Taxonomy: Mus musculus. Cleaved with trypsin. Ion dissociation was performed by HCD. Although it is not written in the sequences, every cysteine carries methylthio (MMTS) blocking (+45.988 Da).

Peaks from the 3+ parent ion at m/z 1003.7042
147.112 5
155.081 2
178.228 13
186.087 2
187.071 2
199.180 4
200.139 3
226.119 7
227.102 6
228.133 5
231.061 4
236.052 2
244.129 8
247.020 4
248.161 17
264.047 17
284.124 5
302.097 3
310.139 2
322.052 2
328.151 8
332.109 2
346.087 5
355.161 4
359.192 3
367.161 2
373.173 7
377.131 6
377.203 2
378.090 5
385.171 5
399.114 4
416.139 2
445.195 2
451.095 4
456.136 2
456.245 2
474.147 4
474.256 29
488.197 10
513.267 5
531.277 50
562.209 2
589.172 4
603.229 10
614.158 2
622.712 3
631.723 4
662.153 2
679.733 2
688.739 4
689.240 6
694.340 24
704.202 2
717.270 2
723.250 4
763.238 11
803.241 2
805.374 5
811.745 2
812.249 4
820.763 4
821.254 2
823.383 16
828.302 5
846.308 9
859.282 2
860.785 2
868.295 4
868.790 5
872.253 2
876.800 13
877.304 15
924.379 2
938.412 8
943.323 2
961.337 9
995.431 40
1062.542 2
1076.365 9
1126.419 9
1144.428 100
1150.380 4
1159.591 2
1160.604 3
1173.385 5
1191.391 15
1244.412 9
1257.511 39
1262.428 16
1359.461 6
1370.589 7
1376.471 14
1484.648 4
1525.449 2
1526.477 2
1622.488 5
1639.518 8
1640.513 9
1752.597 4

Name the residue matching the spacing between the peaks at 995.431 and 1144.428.
For a gap of 148.997, the match is cysteine (C) with methylthio (MMTS) blocking, with residue mass 148.997.

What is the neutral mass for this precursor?
Taking the proton mass 1.00728 off the m/z and then multiplying by 3 gives 3008.091 Da.

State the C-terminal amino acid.
Lysine, written K.

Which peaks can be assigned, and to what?
147.112: y1
248.161: y2
377.203: y3
474.256: y4
531.277: y5
694.340: y6
823.383: y7
938.412: y8
995.431: y9
1144.428: y10
1257.511: y11
1370.589: y12
1484.648: y13
244.129: b2
373.173: b3
488.197: b4
603.229: b5
717.270: b7
846.308: b8
961.337: b9
1076.365: b10
1191.391: b11
1262.428: b12
631.723: b12^2+
1376.471: b13
688.739: b13^2+
763.238: b14^2+
1639.518: b15
1752.597: b16
876.800: b16^2+
359.192: y3-H2O
456.245: y4-H2O
513.267: y5-H2O
805.374: y7-H2O
1126.419: y10-H2O
226.119: b2-H2O
227.102: b2-NH3
355.161: b3-H2O
828.302: b8-H2O
943.323: b9-H2O
1173.385: b11-H2O
1244.412: b12-H2O
622.712: b12-H2O^2+
679.733: b13-H2O^2+
1622.488: b15-NH3
811.745: b15-NH3^2+
868.295: b16-NH3^2+
155.081: int GP
186.087: int AN
187.071: int GE
200.139: int NL-CO
228.133: int NL
231.061: int DD
236.052: int NC-CO
264.047: int NC
284.124: int GPE
302.097: int GED
310.139: int PET-H2O
322.052: int CGD
328.151: int PET
346.087: int DDD
377.131: int CNL
378.090: int NCN
385.171: int GPET
416.139: int DDAN
451.095: int CGDE
689.240: b13^2+ 13C
868.790: b16-NH3^2+ 13C
877.304: b16^2+ 13C
1640.513: b15 13C

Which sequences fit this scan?
#1 DKEDDGGEDDDANCNLICGDEYGPETK - 0.99

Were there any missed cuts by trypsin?
Missed cleavages: 1; C-terminal to K2.

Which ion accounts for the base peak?
You are looking at y10 at m/z 1144.428, which corresponds to the last 10 residues (CGDEYGPETK), charge 1+.

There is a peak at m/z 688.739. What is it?
m/z 688.739: b13^2+, the first 13 residues (DKEDDGGEDDDAN), charge 2+.